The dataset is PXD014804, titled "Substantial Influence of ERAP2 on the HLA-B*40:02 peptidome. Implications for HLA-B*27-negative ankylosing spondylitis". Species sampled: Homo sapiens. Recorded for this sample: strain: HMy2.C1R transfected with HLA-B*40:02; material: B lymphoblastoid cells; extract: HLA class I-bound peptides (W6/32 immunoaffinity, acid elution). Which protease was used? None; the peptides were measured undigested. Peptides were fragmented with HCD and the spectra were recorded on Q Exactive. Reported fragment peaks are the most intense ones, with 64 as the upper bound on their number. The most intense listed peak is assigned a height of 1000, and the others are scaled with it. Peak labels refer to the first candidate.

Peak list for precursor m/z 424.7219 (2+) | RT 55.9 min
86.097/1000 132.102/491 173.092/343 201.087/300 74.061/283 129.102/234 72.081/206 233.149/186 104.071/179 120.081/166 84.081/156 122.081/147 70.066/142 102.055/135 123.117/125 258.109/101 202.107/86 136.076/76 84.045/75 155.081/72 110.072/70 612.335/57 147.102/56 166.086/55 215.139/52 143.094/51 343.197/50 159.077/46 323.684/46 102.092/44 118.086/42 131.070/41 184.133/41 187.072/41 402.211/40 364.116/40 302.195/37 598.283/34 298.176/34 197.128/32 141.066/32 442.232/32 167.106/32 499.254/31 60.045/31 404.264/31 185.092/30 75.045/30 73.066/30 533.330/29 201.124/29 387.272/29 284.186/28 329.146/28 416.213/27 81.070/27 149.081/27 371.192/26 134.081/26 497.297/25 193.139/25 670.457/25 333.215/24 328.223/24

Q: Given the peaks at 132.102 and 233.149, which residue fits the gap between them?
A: Observed difference: 101.047. Matching residue: threonine (T). Residue mass: 101.048.

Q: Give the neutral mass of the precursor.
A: Mass (neutral) 847.429 Da, computed as (m/z − 1.00728) × 2.

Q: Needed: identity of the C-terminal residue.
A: L/I, leucine or isoleucine.

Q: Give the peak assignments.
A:
  60.045 imm. S
  74.061 imm. T
  84.045 imm. E-H2O
  86.097 imm. L/I
  102.055 imm. E
  132.102 y1
  141.066 int GT-H2O
  159.077 int GT
  173.092 a2
  187.072 int EG
  201.087 b2
  201.124 int LS
  215.139 y2-H2O
  233.149 y2
  258.109 b3
  343.197 a4
  371.192 b4
  416.213 precursor-NH3++
  598.283 b7-H2O

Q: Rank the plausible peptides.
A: AEGLSGTTL (0.95)

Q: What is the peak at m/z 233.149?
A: The ion y2 accounts for m/z 233.149: the last 2 residues (TL), charge 1+.

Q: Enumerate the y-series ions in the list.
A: y1 and y2.

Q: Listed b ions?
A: b2, b3 and b4.

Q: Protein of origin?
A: Prenylated Rab acceptor protein 1 (RABAC1, Q9UI14), residues 13 to 21.